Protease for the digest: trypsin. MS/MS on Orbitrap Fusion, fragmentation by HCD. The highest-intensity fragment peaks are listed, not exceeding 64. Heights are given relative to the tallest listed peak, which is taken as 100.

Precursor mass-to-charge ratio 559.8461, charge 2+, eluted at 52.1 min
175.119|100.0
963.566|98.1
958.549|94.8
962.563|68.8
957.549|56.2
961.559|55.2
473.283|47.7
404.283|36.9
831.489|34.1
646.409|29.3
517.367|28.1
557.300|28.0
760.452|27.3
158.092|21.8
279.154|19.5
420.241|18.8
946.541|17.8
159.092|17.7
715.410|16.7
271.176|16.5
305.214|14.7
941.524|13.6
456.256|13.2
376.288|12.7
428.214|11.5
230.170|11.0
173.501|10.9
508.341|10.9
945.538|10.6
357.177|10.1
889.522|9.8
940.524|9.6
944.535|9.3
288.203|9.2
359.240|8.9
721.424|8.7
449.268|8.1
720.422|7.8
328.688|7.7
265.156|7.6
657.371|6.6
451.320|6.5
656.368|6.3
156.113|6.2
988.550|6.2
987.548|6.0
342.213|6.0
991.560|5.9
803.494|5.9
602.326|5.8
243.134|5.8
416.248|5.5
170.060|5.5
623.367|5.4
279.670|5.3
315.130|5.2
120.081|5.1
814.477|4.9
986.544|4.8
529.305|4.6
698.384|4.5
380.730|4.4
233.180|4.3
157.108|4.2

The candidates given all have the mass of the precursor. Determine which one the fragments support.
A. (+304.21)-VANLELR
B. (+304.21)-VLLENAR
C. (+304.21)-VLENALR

(+304.21)-VLENALR, option C.

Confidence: almost certain, 99%
Identified fragments: 157.108 (y1-18), 158.092 (y1-17), 175.119 (y1), 271.176 (y2-17), 288.203 (y2), 305.214 (tag ion), 315.130 (internal ENA), 342.213 (y3-17), 357.177 (internal LEN), 359.240 (y3), 376.288 (a1), 404.283 (b1), 428.214 (internal LENA), 456.256 (y4-17), 473.283 (y4), 517.367 (b2), 602.326 (y5), 646.409 (b3), 698.384 (y6-17), 715.410 (y6), 760.452 (b4), 803.494 (a5), 831.489 (b5)